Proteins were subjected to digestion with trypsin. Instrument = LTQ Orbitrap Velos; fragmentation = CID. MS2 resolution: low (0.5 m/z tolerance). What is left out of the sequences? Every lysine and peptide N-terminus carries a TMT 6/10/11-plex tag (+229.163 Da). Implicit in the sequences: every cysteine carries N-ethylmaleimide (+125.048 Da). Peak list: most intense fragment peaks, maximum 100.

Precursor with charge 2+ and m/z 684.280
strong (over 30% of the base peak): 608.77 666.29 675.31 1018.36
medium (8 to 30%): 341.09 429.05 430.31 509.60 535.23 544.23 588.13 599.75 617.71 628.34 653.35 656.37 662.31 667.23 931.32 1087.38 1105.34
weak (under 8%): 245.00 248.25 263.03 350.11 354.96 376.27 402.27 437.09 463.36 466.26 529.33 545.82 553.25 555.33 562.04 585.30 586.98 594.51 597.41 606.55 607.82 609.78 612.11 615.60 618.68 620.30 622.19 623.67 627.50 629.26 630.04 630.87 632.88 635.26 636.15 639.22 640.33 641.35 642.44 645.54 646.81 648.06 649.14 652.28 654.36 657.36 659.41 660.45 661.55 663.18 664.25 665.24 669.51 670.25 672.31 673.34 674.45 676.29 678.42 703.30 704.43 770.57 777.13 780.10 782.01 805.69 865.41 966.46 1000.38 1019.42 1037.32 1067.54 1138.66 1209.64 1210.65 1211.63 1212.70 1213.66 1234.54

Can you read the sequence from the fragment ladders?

A precursor at m/z 684.280 with charge 2+ means a neutral mass of 1366.545 Da.

The y ions, taken from the C-terminus, build up from water plus a proton (19.018):
y2 263.03: +244.01 = possibly D + E, or F + P, or L/I + M, or M(+15.99) + P
y3 350.11: +87.08 = S
y4 437.09: +86.98 = S
y5 665.24: +228.15 = C(+125.05)
y6 780.10: +114.86 = D
y? 1037.32: +257.22 = possibly A + W, or E + Q, or R + T
Delta (MH+ - last y): 330.23 = T with the terminal +229.16

b ions: N-terminus first, starting mass one proton (1.007):
b2 402.27: +401.26 = possibly A + T, or D + G, after taking off the terminal +229.16
b? 588.13: +185.86 = possibly W, or A + D, or E + G, or S + V
b? 703.30: +115.17 = D
b? 931.32: +228.02 = C(+125.05)
b? 1018.36: +87.04 = S
b? 1105.34: +86.98 = S
b? 1234.54: +129.20 = E
Whole peptide (MH+, less water) minus the last b ion: 115.00 = D

Across the two ladders, b 402.27 to the complement of y 1037.32: 71.03 = A

Partial sequence: TA(185.86 Da)DCSSED.

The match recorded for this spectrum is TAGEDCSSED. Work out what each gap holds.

185.86: GE, 186.064 by calculation
The peptide's calculated mass is 1366.540 Da.

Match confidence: 99%
Identified fragments: 1018.36: b7+; 675.31: parent-H2O++; 1105.34: b8+; 931.32: b6+; 1087.38: b8-H2O+; 588.13: b4+; 703.30: b5+; 665.24: y5+; 780.10: y6+; 245.00: y2-H2O+; 437.09: y4+; 1019.42: b7+ isotope; 1037.32: y9+; 402.27: b2+; 1000.38: b7-H2O+; 263.03: y2+; 350.11: y3+; 704.43: b5+ isotope; 1234.54: b9+